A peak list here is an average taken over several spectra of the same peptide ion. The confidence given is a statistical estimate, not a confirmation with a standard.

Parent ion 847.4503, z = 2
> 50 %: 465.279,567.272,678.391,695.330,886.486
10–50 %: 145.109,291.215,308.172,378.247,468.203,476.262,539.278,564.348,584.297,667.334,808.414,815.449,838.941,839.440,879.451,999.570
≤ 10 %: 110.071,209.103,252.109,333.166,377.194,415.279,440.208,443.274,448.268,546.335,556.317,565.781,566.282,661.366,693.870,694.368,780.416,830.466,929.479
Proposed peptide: (itraq4)-YC(cam)VQIAHNVSSK(itraq4)
Probability correct: 99%
Not ruled out: nothing close
Modifications: an iTRAQ 4-plex tag on the N-terminus, carbamidomethylation on C2 and an iTRAQ 4-plex tag on K12; Molecular formula: C68[13C]6H120N20[15N]2O21S; Calculated monoisotopic mass: 1692.8861 Da; Bond coverage: 11 of 11
Explained peaks: 291.215 [y1 +K(itraq4)] | 378.247 [y2 +S] | 465.279 [y3 +S] | 564.348 [y4 +V] | 678.391 [y5 +N] | 815.449 [y6 +H] | 886.486 [y7 +A] | 999.570 [y8 +I] | 693.870 [y11^2+ +C(cam)VQ] | 308.172 [b1 +(itraq4)-Y] | 468.203 [b2 +C(cam)] | 567.272 [b3 +V] | 695.330 [b4 +Q] | 808.414 [b5 +I] | 879.451 [b6 +A] | 565.781 [b8^2+ +HN] | 546.335 [y4-H2O] | 661.366 [y5-NH3] | 440.208 [a2] | 539.278 [a3] | 667.334 [a4] | 780.416 [a5] | 838.941 [parent-NH3^2+] | 209.103 [int(AH)] | 252.109 [int(HN)] | 110.071 [H immonium] | 145.109 [whole tag] | 566.282 [b8^2+ isotope] | 694.368 [y11^2+ isotope] | 839.440 [parent-NH3^2+ isotope]

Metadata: Derived from Plasmodium falciparum. The experiment used HCD for fragmentation.